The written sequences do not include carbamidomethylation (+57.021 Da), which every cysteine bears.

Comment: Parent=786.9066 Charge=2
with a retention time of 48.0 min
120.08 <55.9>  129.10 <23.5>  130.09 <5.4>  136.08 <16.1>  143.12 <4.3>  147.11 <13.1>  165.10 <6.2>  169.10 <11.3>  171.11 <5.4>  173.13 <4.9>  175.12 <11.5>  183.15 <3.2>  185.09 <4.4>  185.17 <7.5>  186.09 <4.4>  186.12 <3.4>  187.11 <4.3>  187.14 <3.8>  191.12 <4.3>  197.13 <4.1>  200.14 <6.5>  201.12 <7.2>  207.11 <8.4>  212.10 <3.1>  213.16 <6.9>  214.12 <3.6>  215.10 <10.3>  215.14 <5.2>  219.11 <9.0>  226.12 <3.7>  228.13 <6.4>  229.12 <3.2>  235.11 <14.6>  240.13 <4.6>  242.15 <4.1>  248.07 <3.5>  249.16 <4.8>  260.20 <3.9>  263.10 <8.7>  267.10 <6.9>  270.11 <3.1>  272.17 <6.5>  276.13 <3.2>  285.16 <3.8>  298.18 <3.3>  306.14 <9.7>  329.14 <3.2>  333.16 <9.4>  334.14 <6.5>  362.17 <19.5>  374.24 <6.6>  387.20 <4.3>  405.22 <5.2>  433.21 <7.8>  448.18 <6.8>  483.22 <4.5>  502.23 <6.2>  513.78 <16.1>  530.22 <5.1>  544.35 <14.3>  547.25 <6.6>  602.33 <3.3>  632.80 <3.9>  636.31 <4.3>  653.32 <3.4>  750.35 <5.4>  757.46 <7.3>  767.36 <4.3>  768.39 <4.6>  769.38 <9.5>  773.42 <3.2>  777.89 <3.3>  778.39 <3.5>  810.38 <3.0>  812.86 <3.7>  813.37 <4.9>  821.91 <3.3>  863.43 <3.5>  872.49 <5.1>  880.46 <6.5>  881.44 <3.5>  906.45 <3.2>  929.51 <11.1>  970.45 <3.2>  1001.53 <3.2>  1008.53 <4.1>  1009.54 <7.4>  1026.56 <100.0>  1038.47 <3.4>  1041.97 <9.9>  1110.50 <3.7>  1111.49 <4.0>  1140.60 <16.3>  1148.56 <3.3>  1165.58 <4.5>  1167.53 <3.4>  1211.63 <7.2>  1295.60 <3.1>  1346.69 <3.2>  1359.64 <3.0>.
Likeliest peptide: VDFANPGDNVGLNIK
Estimated confidence: 99%
Modifications: none | Formula: C69H109N19O23 | Theoretical neutral mass: 1571.7944 Da | Explained intensity: 62% | Bond coverage: 11 of 14 | Neutral mass: 1571.799 Da
Fragment annotation: y1 at 147.11, y2 at 260.20, y3 at 374.24, y5 at 544.35, y7 at 757.46, y8 at 872.49, y9 at 929.51, y10 at 1026.56, y10(2+) at 513.78, y11 at 1140.60, y12 at 1211.63, b2 at 215.10, b3 at 362.17, b4 at 433.21, b5 at 547.25, y1-18 at 129.10, y1-17 at 130.09, y10-17 at 1009.54, b5-17 at 530.22, b13-18 at 1295.60, a2 at 187.11, a4 at 405.22, p-18(2+) at 777.89, p-17(2+) at 778.39, internal GL-28 at 143.12, internal GL at 171.11, internal AN at 186.09, internal NV-28 at 186.12, internal FA-28 at 191.12, internal LN-28 at 200.14, internal NP at 212.10, internal NV at 214.12, internal FA at 219.11, internal LN at 228.13, internal DF-28 at 235.11, internal DF at 263.10, internal PGD at 270.11, internal GLN at 285.16, internal DNV at 329.14, internal FAN at 333.16, internal DFA at 334.14, internal DFAN at 448.18, internal PGDNV at 483.22, F immonium at 120.08

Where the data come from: Proteins were digested with trypsin. The peptide ions were fragmented by HCD.